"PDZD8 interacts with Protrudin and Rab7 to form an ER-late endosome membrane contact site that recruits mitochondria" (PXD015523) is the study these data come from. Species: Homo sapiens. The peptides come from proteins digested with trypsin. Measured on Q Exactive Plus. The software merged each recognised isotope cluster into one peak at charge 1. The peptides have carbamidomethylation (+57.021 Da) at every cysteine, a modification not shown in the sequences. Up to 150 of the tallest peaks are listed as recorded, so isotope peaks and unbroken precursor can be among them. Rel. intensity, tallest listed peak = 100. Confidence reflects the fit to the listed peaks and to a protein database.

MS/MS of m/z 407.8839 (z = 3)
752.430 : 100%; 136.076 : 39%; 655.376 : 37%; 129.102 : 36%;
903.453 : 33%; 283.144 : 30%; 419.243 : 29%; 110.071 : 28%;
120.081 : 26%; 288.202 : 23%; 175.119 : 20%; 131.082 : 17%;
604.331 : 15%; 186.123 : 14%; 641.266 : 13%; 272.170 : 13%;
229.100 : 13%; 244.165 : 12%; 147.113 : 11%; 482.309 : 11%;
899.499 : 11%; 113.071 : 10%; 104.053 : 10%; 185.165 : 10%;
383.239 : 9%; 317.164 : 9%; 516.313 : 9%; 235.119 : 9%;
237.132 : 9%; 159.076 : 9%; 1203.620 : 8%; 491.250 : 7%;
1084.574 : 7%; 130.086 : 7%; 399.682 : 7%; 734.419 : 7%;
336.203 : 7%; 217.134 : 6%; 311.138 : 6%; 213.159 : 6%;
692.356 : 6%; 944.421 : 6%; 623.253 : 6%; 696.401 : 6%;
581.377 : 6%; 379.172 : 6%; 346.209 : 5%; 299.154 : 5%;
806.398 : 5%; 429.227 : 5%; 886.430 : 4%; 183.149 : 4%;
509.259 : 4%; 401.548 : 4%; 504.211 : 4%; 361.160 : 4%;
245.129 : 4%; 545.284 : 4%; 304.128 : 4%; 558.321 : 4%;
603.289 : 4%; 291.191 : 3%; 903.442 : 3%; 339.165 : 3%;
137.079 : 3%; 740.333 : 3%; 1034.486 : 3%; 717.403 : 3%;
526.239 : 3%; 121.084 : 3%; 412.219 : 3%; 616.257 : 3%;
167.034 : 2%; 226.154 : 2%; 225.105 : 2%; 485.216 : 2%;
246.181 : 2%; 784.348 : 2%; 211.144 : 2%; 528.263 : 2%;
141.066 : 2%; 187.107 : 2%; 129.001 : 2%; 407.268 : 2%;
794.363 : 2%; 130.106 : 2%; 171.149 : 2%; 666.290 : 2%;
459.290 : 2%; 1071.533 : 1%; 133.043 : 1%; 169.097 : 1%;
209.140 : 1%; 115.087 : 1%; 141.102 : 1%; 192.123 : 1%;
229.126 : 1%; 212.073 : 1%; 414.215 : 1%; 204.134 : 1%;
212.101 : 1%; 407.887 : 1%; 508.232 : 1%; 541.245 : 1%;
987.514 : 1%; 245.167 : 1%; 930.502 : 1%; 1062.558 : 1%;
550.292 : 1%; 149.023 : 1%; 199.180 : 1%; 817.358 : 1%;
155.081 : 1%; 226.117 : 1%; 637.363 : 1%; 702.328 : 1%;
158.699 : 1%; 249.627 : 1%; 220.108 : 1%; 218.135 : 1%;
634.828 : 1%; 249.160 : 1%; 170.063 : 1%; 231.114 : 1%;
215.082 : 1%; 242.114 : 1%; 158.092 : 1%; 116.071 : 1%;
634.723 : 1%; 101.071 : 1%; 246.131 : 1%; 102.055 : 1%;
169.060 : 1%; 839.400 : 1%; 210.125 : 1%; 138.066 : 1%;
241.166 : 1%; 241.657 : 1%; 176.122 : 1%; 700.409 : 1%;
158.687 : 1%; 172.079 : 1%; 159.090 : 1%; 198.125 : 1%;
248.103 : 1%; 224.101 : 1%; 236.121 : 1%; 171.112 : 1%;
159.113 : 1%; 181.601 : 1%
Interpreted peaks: 147.11: y1 +K, 246.18: y2 +V, 383.24: y3 +H, 192.12: y3^2, 482.31: y4 +V, 241.66: y4^2, 581.38: y5 +V, 291.19: y5^2, 696.40: y6 +D, 930.50: y8 +SF, 987.51: y9 +G, 1084.57: y10 +P, 235.12: b2 +HP, 379.17: b4 +GS, 526.24: b5 +F, 641.27: b6 +D, 740.33: b7 +V, 839.40: b8 +V, 129.10: y1-18, 130.09: y1-17, 361.16: b4-18, 508.23: b5-18, 623.25: b6-18, 110.07: imm. H, 120.08: imm. F, 121.08: imm. F iso1, 130.11: y1-18 iso1, 236.12: b2 iso1
Assignment: HPGSFDVVHVK
ID confidence: 99%
Mass error: -0.3 ppm
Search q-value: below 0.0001